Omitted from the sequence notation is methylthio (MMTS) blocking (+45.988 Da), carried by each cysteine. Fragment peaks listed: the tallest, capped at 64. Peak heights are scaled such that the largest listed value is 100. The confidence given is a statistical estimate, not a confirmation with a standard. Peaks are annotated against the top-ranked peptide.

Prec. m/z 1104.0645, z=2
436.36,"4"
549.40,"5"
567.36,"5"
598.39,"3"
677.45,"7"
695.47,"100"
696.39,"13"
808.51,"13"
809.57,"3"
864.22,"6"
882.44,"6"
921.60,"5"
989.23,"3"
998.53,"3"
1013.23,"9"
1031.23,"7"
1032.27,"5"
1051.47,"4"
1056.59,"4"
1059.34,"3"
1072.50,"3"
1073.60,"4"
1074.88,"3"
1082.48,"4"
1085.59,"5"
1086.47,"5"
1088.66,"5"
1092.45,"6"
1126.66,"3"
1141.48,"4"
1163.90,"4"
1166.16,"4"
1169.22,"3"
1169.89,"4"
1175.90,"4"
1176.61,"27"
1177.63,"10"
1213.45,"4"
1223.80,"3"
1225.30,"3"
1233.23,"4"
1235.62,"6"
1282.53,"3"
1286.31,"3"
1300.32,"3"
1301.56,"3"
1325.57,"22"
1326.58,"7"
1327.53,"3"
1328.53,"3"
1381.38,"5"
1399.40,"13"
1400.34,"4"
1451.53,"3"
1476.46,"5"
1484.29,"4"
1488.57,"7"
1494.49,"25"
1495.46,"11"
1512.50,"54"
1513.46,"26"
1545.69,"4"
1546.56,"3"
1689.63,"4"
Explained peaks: 695.47 is y6, 1512.50 is b15, 1176.61 is y11, 1513.46 is b15 13C, 1494.49 is b15-H2O, 1325.57 is y12, 808.51 is y7, 696.39 is y6 13C, 1399.40 is b14, 1495.46 is b15-H2O 13C, 1177.63 is y11 13C, 1013.23 is b10-H2O, 1031.23 is b10, 1326.58 is y12 13C, 1488.57 is y13, 677.45 is y6-H2O, 882.44 is b9, 864.22 is b9-H2O, 1381.38 is b14-H2O, 921.60 is y8, 1032.27 is b10 13C, 1400.34 is b14 13C, 1545.69 is y14, 809.57 is y7 13C, 1546.56 is y14 13C, 598.39 is y5, 1286.31 is b13
ID: VISMSGSGYCPSAIIPPQLLK
Certainty: 0.90
Molecular formula: C98H163N23O28S3
Monoisotopic mass: 2206.1200 Da
Precursor mass error: -2.5 ppm
Matched intensity: 74%
Source protein: Carboxylic ester hydrolase (BEMITA_LOCUS12738, A0A9P0ALL6)
Residues: 230-250
Protein's organism: Bemisia tabaci
Precursor neutral mass: 2206.114 Da

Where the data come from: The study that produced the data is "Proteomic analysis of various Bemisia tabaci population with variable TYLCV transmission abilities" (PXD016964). Species sampled: Bemisia tabaci. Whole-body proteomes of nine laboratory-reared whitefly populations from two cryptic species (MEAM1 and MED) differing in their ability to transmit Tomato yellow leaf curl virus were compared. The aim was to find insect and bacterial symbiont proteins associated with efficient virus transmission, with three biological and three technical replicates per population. Cleavage enzyme: trypsin. The mass spectrometer used for acquisition was LTQ Orbitrap Velos. Low-resolution MS/MS; allow 0.5 m/z on fragment masses.